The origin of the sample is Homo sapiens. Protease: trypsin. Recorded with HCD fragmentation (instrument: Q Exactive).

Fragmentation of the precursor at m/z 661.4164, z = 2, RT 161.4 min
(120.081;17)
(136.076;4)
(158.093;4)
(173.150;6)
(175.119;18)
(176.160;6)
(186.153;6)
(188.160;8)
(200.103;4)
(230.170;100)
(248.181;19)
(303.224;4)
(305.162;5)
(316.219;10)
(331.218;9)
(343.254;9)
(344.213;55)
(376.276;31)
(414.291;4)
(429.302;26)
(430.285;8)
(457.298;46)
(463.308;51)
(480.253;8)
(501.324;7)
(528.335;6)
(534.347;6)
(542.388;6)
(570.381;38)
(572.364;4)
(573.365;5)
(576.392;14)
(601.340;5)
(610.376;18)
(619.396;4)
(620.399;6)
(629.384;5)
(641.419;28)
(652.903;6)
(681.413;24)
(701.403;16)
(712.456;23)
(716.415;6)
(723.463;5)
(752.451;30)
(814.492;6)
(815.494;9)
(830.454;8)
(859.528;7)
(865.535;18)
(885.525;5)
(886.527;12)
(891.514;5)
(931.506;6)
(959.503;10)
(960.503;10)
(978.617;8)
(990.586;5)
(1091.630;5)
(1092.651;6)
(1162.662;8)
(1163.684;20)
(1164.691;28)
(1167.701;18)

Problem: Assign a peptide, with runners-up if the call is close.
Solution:
- [TMT6plex]-NLLAAFSK[TMT6plex] - 99%

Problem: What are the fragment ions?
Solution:
- 120.081: Imm-F
- 230.170: tag ion
- 316.219: a1
- 344.213: b1
- 376.276: y1
- 429.302: a2
- 457.298: b2
- 463.308: y2
- 542.388: a3
- 570.381: b3
- 610.376: y3
- 641.419: b4
- 652.903: prec-NH3²⁺
- 681.413: y4
- 712.456: b5
- 752.451: y5
- 859.528: b6
- 865.535: y6
- 978.617: y7
Probably co-isolated: [TMT6plex]-TVAAELAIFR/2 at m/z 660.40, with y1 175.119, b2 430.285, b3 501.324, b4 572.364, y5 619.396, b5 701.403, b6 814.492, b7 885.525